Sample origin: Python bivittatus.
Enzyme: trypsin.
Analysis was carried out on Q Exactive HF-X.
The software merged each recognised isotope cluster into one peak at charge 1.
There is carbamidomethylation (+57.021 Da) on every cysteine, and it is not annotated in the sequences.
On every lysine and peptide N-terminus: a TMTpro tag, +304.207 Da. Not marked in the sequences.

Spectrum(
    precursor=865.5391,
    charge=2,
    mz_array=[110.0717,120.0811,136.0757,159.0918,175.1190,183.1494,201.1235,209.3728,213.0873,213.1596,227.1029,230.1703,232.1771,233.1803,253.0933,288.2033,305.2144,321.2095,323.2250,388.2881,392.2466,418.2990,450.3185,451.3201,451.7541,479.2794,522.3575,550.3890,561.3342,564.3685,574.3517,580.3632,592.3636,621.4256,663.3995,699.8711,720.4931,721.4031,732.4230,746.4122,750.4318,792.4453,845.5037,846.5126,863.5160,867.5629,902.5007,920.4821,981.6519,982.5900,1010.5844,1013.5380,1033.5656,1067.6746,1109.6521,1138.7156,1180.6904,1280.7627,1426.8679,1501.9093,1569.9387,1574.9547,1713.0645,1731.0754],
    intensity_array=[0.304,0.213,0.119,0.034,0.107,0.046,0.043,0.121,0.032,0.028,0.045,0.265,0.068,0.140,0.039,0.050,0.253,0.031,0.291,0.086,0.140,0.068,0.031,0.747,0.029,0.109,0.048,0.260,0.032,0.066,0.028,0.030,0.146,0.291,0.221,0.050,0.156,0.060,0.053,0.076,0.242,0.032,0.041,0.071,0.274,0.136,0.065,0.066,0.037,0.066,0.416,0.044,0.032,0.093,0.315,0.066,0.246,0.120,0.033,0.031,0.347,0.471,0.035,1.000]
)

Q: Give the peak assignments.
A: 451.3201 -> y1; 550.3890 -> y2; 621.4256 -> y3; 720.4931 -> y4; 867.5629 -> y5; 1067.6746 -> y7; 1138.7156 -> y8; 392.2466 -> b1; 479.2794 -> b2; 592.3636 -> b3; 663.3995 -> b4; 750.4318 -> b5; 863.5160 -> b6; 1010.5844 -> b7; 1109.6521 -> b8; 1180.6904 -> b9; 574.3517 -> b3-18; 732.4230 -> b5-18; 845.5037 -> b6-18; 564.3685 -> a3; 982.5900 -> a7; 201.1235 -> internal SL; 120.0811 -> Imm-F; 305.2144 -> intact tag

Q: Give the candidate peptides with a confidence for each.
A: SSLASLFVAVK (0.99)

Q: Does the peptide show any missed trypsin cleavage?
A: Zero.

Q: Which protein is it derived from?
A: Serine/threonine-protein kinase MRCK beta (CDC42BPB, A0A9F3QT59), residues 1347 to 1357.